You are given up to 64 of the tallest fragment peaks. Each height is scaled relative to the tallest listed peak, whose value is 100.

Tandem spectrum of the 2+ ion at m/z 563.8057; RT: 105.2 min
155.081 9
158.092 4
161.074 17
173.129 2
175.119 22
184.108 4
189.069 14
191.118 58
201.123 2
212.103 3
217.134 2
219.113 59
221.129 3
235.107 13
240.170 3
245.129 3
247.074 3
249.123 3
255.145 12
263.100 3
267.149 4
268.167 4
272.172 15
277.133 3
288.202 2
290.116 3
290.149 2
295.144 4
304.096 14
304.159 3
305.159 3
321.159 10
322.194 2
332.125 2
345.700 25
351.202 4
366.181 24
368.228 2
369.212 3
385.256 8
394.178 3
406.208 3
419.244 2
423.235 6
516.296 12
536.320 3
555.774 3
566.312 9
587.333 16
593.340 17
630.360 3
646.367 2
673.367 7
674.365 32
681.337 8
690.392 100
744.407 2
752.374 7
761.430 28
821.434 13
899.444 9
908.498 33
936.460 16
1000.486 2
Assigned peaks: 175.119: y1, 423.235: y3, 536.320: y4, 593.340: y5, 690.392: y6, 345.700: y6(2+), 761.430: y7, 908.498: y8, 219.113: b2, 366.181: b3, 158.092: y1-17, 305.159: y2-17, 406.208: y3-17, 673.367: y6-17, 744.407: y7-17, 191.118: a2, 155.081: PG internal, 221.129: TF-28 internal, 249.123: TF internal, 267.149: FF-28 internal, 268.167: PGI internal, 295.144: FF internal, 369.212: PGIT internal
ID: AFFAPGITFR, weak, 50%; or AFFAPGLTFR, weak, 50%
Probably mixed in: GMDFSAMLPR, 2+, precursor 562.77. Ions: 189.069: b2, 272.172: y2, 304.096: b3, 385.256: y3, 516.296: y4, 587.333: y5, 674.365: y6, 821.434: y7, 936.460: y8

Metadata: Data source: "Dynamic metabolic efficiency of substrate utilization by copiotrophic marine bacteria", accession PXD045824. Species in the dataset: Alteromonas macleodii and Ruegeria pomeroyi DSS-3. The sample: strain: DSS-3; material: cells; medium: glucose + acetate. Proteolytic enzyme: trypsin. Spectrometer: Orbitrap Fusion.